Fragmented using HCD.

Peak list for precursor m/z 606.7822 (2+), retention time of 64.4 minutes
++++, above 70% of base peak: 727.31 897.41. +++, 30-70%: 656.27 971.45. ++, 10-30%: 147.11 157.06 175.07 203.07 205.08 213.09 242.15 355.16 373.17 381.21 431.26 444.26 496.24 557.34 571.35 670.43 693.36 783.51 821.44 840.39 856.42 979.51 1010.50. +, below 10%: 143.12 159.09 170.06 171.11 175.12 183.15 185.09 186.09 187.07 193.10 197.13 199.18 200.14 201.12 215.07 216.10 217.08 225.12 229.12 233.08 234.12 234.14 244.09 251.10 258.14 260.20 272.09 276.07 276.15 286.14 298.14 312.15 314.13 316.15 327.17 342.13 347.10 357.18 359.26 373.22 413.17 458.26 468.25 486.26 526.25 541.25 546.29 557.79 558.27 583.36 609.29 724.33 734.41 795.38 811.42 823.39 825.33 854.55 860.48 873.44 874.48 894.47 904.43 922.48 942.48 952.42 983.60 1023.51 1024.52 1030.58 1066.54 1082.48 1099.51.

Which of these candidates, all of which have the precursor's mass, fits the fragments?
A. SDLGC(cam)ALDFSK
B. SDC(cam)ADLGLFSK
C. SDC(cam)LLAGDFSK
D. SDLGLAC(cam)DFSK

D fits best.

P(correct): 99%
Annotation:
y1+	147.11
a2+	175.07
b2+	203.07
y2+	234.14
internal DLG	286.14
b3-H2O+	298.14
b3+	316.15
internal AC(cam)D	347.10
b4-H2O+	355.16
b4+	373.17
y3+	381.21
a5+	458.26
b5-H2O+	468.25
b5+	486.26
y4+	496.24
y5+	656.27
y6+	727.31
y7+	840.39
y8+	897.41
y9+	1010.50
Probably mixed in: LQDYFDGNLK [z=2] - b2+ 242.15, y2+ 260.20, b3+ 357.18, y4+ 431.26, y5+ 546.29, y6+ 693.36, y7+ 856.42, y8+ 971.45, y9+ 1099.51